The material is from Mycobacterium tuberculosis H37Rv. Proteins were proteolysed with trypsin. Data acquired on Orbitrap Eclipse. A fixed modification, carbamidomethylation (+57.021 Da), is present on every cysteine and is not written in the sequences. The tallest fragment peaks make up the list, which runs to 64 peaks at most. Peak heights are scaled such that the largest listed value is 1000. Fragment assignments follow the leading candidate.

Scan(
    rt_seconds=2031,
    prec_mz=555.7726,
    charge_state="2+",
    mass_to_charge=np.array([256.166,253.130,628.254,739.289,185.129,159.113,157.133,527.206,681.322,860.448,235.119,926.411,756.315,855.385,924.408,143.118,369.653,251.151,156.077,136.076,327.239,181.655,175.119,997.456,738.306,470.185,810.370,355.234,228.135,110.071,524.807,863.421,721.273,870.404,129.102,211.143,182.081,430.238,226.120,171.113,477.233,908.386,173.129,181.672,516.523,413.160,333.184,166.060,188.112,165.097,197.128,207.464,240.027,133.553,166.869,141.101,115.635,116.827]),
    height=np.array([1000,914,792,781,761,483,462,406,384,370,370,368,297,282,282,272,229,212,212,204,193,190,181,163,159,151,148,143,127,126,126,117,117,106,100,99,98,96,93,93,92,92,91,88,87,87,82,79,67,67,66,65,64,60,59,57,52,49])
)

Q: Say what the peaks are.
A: 110.071: Imm-H; 143.118: int. AV-CO; 156.077: y1; 157.133: a2; 171.113: int. AV; 185.129: b2; 228.135: int. VQ; 235.119: y2-H2O; 253.130: y2; 256.166: b3; 327.239: a4; 355.234: b4; 369.653: y7-H2O(2+); 413.160: y3; 470.185: y4; 527.206: y5; 628.254: y6; 738.306: y7-H2O; 739.289: y7-NH3; 756.315: y7; 855.385: y8; 926.411: y9; 997.456: y10

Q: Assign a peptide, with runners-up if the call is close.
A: IAAVQTGGCPH
Probability correct: 99%

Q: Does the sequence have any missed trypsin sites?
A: Count: 0.

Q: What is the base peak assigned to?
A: The ion at m/z 256.166 is b3, corresponding to the first 3 residues (IAA), charge 1+.

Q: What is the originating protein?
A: Urease accessory protein UreG (ureG, P9WFE3), residues 82 to 92.

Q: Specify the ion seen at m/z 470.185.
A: The signal at m/z 470.185 is annotated y4: the last 4 residues (GCPH), charge 1+.